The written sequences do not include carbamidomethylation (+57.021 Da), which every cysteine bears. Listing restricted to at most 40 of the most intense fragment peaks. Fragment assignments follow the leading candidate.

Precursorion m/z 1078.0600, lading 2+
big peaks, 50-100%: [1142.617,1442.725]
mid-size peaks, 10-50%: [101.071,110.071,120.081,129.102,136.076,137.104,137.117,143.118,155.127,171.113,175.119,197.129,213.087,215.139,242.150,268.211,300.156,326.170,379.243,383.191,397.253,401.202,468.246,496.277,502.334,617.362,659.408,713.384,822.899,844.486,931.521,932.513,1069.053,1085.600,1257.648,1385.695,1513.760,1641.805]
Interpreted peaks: 175.119 = y1 +R, 502.334 = y4 +TLL, 617.362 = y5 +D, 844.486 = y7 +QV, 931.521 = y8 +S, 1085.600 = y10 +PG, 1142.617 = y11 +G, 1257.648 = y12 +D, 1385.695 = y13 +Q, 1442.725 = y14 +G, 1513.760 = y15 +A, 171.113 = b2 +AV, 300.156 = b3 +E, 401.202 = b4 +T, 713.384 = b7 +LQA, 383.191 = b4-H2O, 496.277 = b5-H2O, 143.118 = a2, 1069.053 = parent-H2O^2, 197.129 = int TL-H2O, 215.139 = int TL, 242.150 = int LQ, 101.071 = Imm-Q
Possible identities:
1. AVETLQAGQDGPGSQVDTLLR, good, 90%
Modified residues: none | Formula: C90H151N27O34 | Calculated monoisotopic mass: 2154.0917 Da | Precursor error: +6.4 ppm | Matched intensity: 64% | Protein match: FLYWCH-type zinc finger-containing protein 1 (FLYWCH1, Q4VC44) | Residues: 347-367 | Species: Homo sapiens | Measured neutral mass: 2154.105 Da

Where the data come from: The sample material stems from Homo sapiens. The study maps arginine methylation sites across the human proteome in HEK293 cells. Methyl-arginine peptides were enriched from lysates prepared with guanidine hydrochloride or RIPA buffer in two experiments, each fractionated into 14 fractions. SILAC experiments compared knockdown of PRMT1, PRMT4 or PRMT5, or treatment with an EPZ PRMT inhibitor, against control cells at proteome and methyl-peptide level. Recorded for this sample: strain: HEK293; material: cells; extract: total proteome; method: SILAC labelling; fraction: 10. Proteolytic enzyme: trypsin. Fragmented using HCD.